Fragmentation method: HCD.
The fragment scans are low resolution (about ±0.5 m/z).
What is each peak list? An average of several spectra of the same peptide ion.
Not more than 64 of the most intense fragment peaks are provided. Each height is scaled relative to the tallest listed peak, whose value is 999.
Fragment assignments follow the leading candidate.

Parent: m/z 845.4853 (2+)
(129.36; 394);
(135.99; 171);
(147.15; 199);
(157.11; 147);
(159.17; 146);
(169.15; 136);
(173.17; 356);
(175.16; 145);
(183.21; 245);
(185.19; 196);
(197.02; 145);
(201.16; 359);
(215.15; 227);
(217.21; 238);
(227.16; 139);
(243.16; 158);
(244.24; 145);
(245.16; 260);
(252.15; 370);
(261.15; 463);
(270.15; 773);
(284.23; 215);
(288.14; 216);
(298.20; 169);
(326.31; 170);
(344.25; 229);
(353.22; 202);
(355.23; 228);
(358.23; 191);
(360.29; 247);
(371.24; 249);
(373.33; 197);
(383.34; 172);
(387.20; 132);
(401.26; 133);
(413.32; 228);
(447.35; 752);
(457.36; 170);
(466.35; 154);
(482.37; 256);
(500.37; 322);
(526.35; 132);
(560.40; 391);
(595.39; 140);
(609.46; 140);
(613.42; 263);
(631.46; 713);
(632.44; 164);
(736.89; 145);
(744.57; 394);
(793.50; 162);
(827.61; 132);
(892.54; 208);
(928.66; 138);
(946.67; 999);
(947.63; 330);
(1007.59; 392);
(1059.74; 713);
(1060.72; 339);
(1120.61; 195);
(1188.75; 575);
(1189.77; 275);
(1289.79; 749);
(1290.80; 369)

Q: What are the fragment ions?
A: y1 (147.15), a2 (173.17), b2-H2O (183.21), b2 (201.16), y2-H2O (243.16), y2 (261.15), b3-H2O (270.15), b3 (288.14), y3 (360.29), a4 (373.33), b4-H2O (383.34), b4 (401.26), y4 (447.35), y5 (560.40), b6-H2O or y6-H2O (613.42), y6 or b6 (631.46), y7 (744.57), y8-H2O or b8-H2O (827.61), y9-H2O or b9-H2O (928.66), y9 (946.67), y9+i (947.63), y10 (1059.74), y10+i (1060.72), y11 (1188.75), y11+i (1189.77), y12 (1289.79), y12+i (1290.80)

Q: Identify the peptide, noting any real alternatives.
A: LSSLTELTTLALSVNK
Confidence in the match: 0.99

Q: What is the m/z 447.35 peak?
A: The ion y4 gives the peak at m/z 447.35; it corresponds to the last 4 residues (SVNK), charge 1+.

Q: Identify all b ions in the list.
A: b2, b3 and b4.

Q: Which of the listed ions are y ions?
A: y1, y2, y3, y4, y5, y7, y9, y10, y11 and y12.

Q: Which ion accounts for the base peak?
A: The peak at m/z 946.67 comes from y9, that is, the last 9 residues (TTLALSVNK), charge 1+.